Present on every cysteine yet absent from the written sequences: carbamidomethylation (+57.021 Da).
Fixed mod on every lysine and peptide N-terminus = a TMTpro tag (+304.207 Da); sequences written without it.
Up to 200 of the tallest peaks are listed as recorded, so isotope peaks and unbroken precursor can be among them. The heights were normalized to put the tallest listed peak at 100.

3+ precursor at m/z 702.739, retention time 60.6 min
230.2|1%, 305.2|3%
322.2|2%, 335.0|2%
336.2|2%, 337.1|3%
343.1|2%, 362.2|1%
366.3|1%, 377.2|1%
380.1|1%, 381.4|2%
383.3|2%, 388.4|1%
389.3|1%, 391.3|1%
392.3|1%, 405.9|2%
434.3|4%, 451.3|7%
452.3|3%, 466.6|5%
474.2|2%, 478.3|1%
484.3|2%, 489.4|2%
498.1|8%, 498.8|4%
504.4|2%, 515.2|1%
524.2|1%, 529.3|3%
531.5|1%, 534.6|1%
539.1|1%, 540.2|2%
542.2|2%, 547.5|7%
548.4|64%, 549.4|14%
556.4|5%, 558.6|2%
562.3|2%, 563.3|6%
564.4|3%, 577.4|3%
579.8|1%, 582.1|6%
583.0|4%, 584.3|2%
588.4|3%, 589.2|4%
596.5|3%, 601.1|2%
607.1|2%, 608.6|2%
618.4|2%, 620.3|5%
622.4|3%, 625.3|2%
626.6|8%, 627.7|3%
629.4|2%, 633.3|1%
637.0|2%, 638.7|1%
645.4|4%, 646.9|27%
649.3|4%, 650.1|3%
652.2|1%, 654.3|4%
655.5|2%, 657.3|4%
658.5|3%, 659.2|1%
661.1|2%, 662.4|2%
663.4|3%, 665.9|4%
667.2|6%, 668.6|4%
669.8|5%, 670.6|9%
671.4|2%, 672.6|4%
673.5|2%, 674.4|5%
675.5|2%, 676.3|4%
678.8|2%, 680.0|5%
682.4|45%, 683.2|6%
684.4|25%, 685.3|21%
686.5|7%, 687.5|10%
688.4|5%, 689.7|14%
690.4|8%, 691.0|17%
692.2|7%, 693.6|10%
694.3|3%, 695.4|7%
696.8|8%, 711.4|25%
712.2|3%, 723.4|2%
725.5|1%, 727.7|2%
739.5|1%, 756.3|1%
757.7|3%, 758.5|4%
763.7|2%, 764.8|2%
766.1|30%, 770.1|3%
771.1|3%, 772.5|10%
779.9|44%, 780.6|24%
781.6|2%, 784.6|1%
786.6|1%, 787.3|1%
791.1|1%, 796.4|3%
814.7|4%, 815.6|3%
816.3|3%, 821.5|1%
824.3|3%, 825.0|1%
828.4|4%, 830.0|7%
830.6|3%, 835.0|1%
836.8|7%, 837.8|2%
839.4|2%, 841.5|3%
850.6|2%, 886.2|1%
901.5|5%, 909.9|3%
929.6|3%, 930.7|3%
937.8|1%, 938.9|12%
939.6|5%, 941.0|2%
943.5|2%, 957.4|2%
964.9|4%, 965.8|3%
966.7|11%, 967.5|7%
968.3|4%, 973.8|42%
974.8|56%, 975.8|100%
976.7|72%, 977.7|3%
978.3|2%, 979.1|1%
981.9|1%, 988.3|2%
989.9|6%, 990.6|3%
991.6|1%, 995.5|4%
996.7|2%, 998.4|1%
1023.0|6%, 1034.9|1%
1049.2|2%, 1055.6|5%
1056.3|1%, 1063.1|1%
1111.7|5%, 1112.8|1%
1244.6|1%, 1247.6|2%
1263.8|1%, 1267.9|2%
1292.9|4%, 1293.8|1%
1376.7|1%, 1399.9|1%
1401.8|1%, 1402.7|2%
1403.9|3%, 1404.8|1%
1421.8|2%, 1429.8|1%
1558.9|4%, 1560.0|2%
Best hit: EEKPAEEHPK
Assignment confidence: confident
Next best: n/a
Share of listed intensity explained: 20% | Backbone bonds with an ion: 6 of 9 | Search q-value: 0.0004 | From protein: Synergin gamma (SYNRG, Q9UMZ2) | Residues: 1261-1270 | Taxon: Homo sapiens | Precursor neutral mass: 2105.195 Da | Stretches of unproven order: E1-E2, P4-E6
What each peak is: 451.3 y1 | 548.4 y2 | 1111.7 y7 | 556.4 y7^2 | 772.5 y8^2 | 563.3 b2 | 995.5 b3 | 498.1 b3^2 | 646.9 b6^2 | 1421.8 b7 | 711.4 b7^2 | 1558.9 b8 | 779.9 b8^2 | 452.3 y1 13C | 549.4 y2 13C | 564.4 b2 13C | 996.7 b3 13C | 1112.8 y7 13C | 1560.0 b8 13C

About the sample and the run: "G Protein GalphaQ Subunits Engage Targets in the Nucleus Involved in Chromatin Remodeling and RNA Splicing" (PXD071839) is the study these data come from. The sample comes from Homo sapiens. Experimental condition: strain: HEK293A; material: cells; extract: streptavidin pulldown of biotinylated proteins; multiplexed conditions: Galphaq(Q209L)-TurboID, Galphaq(wild type)-TurboID, TurboID-CaaX control. Enzyme used for proteolysis: trypsin. The peptide ions were fragmented by CID; the mass spectrometer was Orbitrap Fusion. Low-resolution MS/MS; allow 0.5 m/z on fragment masses.